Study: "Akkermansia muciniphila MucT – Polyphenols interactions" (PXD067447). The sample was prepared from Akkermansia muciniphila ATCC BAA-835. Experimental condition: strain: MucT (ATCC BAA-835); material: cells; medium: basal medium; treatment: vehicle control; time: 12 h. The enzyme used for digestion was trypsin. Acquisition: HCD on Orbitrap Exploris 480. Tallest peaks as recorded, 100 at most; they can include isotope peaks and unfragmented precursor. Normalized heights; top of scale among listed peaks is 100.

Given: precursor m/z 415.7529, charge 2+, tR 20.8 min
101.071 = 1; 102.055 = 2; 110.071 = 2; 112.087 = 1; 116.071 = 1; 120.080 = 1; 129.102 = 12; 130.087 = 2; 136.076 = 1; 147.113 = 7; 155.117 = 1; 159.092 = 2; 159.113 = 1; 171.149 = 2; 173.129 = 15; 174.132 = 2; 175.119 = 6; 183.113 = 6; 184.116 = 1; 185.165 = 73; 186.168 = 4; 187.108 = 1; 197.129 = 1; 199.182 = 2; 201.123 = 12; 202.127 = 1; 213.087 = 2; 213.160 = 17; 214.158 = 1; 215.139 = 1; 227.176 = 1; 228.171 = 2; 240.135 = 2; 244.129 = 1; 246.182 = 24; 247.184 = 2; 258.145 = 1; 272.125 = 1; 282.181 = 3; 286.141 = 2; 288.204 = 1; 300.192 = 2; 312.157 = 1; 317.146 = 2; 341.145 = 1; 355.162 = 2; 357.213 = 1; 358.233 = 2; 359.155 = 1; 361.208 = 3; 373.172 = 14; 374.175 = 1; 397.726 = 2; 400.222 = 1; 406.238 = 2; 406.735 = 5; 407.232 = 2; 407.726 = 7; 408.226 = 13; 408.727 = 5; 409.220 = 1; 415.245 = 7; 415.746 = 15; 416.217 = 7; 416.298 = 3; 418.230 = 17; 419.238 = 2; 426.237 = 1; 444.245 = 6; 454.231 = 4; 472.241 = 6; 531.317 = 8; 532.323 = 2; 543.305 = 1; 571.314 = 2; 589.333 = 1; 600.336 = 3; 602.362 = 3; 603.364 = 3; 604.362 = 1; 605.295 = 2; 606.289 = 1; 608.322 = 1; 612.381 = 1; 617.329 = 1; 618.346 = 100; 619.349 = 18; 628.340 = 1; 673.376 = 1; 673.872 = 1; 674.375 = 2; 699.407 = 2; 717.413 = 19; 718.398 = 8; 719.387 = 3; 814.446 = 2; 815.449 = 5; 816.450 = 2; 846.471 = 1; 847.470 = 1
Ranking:
1. LVSIGDVK - 0.99
Modified residues: none; Theoretical neutral mass: 829.4909 Da; Explained intensity: 69%; Bond coverage: 7 of 7; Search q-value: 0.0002; Protein: DNA 3'-5' helicase (Amuc_0971, B2UQR8); Position in protein: 505-512; Observed mass: 829.491 Da; Order not shown by the fragments: none
Fragment assignments: y1 (147.113), y2 (246.182), y3 (361.208), y4 (418.230), y5 (531.317), y6 (618.346), y7 (717.413), b2 (213.160), b3 (300.192), y1-H2O (129.102), y1-NH3 (130.087), y2-H2O (228.171), y4-H2O (400.222), y6-H2O (600.336), y7-H2O (699.407), b3-H2O (282.181), a2 (185.165), internal-VS-CO (159.113), internal-SI-CO (173.129), internal-SI-H2O (183.113), internal-VS (187.108), internal-SI (201.123), internal-SIG-H2O (240.135), internal-SIG (258.145), internal-GDV (272.125), internal-IGD (286.141), internal-VSIG (357.213), internal-SIGD (373.172), internal-SI-CO isotope (174.132), internal-SI-H2O isotope (184.116), a2 isotope (186.168), internal-SI isotope (202.127), y2 isotope (247.184), internal-SIGD isotope (374.175), y5 isotope (532.323), y6 isotope (619.349)